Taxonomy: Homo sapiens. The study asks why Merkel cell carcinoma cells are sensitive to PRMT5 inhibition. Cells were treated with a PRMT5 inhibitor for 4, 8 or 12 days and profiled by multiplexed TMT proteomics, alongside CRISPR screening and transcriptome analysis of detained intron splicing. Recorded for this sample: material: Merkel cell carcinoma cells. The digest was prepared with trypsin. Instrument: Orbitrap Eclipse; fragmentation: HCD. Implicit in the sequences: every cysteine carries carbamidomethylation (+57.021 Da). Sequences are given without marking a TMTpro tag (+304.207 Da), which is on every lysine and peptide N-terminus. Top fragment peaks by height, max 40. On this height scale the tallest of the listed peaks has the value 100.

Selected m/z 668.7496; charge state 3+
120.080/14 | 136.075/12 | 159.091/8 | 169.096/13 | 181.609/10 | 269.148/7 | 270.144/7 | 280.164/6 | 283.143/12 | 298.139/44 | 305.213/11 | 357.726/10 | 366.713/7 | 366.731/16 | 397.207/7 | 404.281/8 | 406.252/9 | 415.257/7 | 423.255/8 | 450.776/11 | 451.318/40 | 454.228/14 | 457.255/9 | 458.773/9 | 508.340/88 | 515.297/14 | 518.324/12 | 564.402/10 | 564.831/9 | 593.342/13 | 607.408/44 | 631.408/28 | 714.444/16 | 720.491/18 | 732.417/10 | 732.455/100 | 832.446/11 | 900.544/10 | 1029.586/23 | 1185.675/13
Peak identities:
y1 +K: 451.318
y2 +G: 508.340
y3 +V: 607.408
y4 +L: 720.491
b1 +V: 404.281
b2 +N: 518.324
b3 +I: 631.408
b4 +T: 732.455
b6 +PA: 900.544
b7 +E: 1029.586
b9 +VG: 1185.675
b4-H2O: 714.444
internal PA: 169.096
internal TPA: 270.144
internal PAE: 298.139
internal PAEV: 397.207
internal PAEVG: 454.228
intact tag: 305.213
Top candidate: VNITPAEVGVLVGK (99%)
Molecular formula: C79[13C]14H160N18[15N]4O25
Cleavages seen: 11 of 13
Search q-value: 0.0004
Protein: Profilin-1 (PFN1, P07737)
Precursor neutral mass: 2003.227 Da
Termini: one end was not made by the enzyme
Order not shown by the fragments: P5-A6, V8-G9